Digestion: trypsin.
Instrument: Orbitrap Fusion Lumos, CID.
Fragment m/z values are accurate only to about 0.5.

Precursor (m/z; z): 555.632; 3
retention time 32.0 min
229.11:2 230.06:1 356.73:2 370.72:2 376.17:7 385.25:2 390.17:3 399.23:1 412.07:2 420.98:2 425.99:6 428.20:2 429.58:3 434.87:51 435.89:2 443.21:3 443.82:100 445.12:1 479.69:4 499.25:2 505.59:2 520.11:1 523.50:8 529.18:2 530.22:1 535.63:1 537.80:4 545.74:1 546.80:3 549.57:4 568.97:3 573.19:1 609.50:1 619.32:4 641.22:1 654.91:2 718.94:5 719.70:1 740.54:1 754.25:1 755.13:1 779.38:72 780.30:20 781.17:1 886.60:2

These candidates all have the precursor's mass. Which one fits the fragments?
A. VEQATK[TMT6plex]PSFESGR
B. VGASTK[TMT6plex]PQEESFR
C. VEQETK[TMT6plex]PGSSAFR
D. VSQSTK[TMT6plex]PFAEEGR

Option A: VEQATK[TMT6plex]PSFESGR. Count of matched b and y ions: 14 for A, 4 for B, 5 for C and 1 for D.

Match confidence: 99%
Annotated peaks: [(390.17, "y7^2+"), (434.87, "b6-H2O^2+"), (443.82, "b6^2+"), (479.69, "y11^3+"), (568.97, "y8^2+"), (619.32, "y9^2+"), (718.94, "y11^2+"), (779.38, "y7"), (780.30, "y7 13C")]